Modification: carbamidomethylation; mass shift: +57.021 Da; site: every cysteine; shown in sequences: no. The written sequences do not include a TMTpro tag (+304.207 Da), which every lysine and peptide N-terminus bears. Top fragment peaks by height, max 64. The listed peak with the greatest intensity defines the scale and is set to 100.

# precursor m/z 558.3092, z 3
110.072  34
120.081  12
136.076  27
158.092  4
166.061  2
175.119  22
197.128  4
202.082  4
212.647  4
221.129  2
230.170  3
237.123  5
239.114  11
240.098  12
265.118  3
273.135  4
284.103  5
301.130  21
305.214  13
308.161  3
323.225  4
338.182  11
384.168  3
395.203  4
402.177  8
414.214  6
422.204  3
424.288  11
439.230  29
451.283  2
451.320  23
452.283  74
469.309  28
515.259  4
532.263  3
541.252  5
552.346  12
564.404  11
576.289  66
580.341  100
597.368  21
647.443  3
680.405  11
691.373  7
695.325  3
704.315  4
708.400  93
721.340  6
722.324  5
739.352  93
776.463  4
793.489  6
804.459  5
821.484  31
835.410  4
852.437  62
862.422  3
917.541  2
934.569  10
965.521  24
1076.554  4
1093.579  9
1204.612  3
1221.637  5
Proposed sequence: FQQLLYHTYR
Match confidence: 99%
Chemical formula: C73[13C]7H118N18[15N]2O19; Monoisotopic mass: 1671.9058 Da; Explained intensity: 85%; Cleavages seen: 9 of 9; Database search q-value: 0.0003; Source protein: FAST kinase domain-containing protein 4 (TBRG4, A0A9F2R0V3); Protein's organism: Python bivittatus; Measured neutral mass: 1671.906 Da
Labelled peaks:
110.07 immonium H
120.08 immonium F
136.08 immonium Y
158.09 y1-NH3
175.12 y1
237.12 internal-TY-CO
239.11 internal-HT
265.12 internal-TY
273.14 internal-YH-CO
301.13 internal-YH
305.21 intact tag
338.18 y2
384.17 internal-YHT-H2O
402.18 internal-YHT
414.21 internal-LYH
422.20 y3-NH3
424.29 a1
439.23 y3
452.28 b1
515.26 internal-LYHT
552.35 a2
576.29 y4
580.34 b2
680.41 a3
691.37 b3-NH3
708.40 b3
721.34 y5-H2O
722.32 y5-NH3
739.35 y5
793.49 a4
804.46 b4-NH3
821.48 b4
835.41 y6-NH3
852.44 y6
917.54 b5-NH3
934.57 b5
965.52 y7
1076.55 y8-NH3
1093.58 y8
1204.61 y9-NH3
1221.64 y9

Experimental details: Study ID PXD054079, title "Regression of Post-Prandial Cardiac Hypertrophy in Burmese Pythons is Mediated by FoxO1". This one is from Python bivittatus. Sample details: material: heart ventricle tissue; mixed: pooled feeding timepoints (TMT multiplex). Enzymatic digestion was performed using trypsin. Mass spectrometer used: Q Exactive HF-X. The peak lists were processed by MaxQuant, which moves fragments of known charge to their 1+ m/z.